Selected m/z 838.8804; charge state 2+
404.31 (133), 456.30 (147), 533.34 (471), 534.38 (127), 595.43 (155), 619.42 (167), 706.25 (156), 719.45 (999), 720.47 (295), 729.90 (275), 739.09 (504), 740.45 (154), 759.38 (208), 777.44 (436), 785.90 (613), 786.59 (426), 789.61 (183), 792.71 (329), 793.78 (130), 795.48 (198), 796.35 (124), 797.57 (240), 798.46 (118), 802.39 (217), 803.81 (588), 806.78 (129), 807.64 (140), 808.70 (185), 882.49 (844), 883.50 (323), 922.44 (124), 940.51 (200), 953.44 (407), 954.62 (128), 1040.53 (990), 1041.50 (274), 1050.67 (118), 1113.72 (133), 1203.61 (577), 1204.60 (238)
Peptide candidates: {"TVSE(+57.02)YSAYWEQTR": 0.70, "(+57.02)-TVSEYSAYWEQTR": 0.05}
Localization is not certain.
Observed mass: 1675.746 Da
Fragment matches (first sequence): 719.45 -> y5+; 1040.53 -> y8+; 882.49 -> y6+; 1203.61 -> y9+; 739.09 -> y11++; 533.34 -> y4+; 777.44 -> b7-H2O+; 953.44 -> y7+; 883.50 -> y6+ 13C; 720.47 -> y5+ 13C; 729.90 -> y11-H2O++; 1041.50 -> y8+ 13C; 1204.60 -> y9+ 13C; 940.51 -> b8-H2O+; 795.48 -> b7+; 619.42 -> b5-H2O+; 456.30 -> b4-H2O+; 404.31 -> y3+; 954.62 -> y7+ 13C; 534.38 -> y4+ 13C; 796.35 -> b7+ 13C

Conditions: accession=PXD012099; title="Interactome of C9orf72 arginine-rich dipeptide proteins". Taxonomy: Drosophila melanogaster. Tandem affinity purification (protein G/streptavidin GSTAP tag, TEV cleavage) of dipeptide proteins from fly heads; trypsin digestion; C8 tip cleanup; nanoLC C18 90 min gradient; LTQ Orbitrap Velos top-15 DDA with CID; Mascot search. Recorded for this sample: material: brain (adult neurons); genotype: elavGS-driven polyPR (90-100 repeats) with GSTAP tag; treatment: bait: polyPR; extract: tandem affinity purification (GSTAP). enzyme=trypsin. MS2 spectra: CID, acquired on LTQ Orbitrap Velos. Fragment m/z values are accurate only to about 0.5.